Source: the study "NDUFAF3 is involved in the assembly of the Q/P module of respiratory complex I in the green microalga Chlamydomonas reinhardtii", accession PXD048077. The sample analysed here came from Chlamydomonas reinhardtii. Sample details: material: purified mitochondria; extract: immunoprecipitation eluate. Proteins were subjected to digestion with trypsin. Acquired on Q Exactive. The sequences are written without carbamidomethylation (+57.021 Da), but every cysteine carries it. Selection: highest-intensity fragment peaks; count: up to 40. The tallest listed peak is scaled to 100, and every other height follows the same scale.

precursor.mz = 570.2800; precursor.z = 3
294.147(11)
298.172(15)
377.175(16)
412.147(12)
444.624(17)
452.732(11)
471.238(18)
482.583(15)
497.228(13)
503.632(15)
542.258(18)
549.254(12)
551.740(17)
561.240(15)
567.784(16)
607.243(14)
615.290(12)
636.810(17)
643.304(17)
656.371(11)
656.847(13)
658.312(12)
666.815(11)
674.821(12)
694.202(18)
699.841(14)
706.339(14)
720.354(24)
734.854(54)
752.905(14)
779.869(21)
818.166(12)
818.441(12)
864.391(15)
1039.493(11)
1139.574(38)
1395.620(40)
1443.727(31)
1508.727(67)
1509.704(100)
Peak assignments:
294.147 y2
699.841 b13-NH3(2+)
720.354 y6
1395.620 y12
1508.727 y13
Peptide matches:
  TVICGENSKPSLEM[Oxidation]K 0.90
Modified residues: oxidation on M14
Chemical formula: C70H121N19O26S2
Monoisotopic mass: 1707.8172 Da
Precursor error: +0.6 ppm
Explained intensity: 19%
Backbone bonds with an ion: 4 of 14
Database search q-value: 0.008
Measured neutral mass: 1707.818 Da
Order not fixed by the main ion series: T1-V2, C4-K9, P10-E13, M14-K15